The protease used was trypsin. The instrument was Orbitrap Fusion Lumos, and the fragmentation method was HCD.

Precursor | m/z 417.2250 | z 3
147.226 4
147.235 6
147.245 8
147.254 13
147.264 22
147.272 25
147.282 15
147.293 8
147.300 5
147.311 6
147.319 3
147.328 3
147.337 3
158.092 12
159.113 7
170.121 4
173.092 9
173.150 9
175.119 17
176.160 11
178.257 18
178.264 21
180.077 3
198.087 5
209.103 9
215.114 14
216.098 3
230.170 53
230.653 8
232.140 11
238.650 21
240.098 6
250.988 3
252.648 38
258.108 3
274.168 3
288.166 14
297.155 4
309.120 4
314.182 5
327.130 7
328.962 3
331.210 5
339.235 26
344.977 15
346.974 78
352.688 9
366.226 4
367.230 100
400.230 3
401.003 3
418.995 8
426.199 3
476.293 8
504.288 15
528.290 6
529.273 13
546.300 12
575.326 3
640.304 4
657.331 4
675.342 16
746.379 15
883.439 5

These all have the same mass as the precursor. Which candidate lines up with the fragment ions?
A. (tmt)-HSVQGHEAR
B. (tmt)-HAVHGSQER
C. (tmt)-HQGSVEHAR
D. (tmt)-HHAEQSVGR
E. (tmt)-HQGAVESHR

Select D ((tmt)-HHAEQSVGR).

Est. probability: 99%
Labelled peaks: {"158.092": "y1-NH3", "175.119": "y1", "198.087": "internal-QS-H2O", "209.103": "internal-HA", "215.114": "y2-NH3", "216.098": "internal-QS", "230.170": "cleaved tag", "232.140": "y2", "240.098": "internal-EQ-H2O", "252.648": "b2++", "258.108": "internal-EQ", "288.166": "b3++", "314.182": "y3-NH3", "331.210": "y3", "339.235": "a1", "352.688": "b4++", "367.230": "b1", "400.230": "y4-H2O", "476.293": "a2", "504.288": "b2", "528.290": "y5-H2O", "529.273": "y5-NH3", "546.300": "y5", "575.326": "b3", "657.331": "y6-H2O", "675.342": "y6", "746.379": "y7", "883.439": "y8"}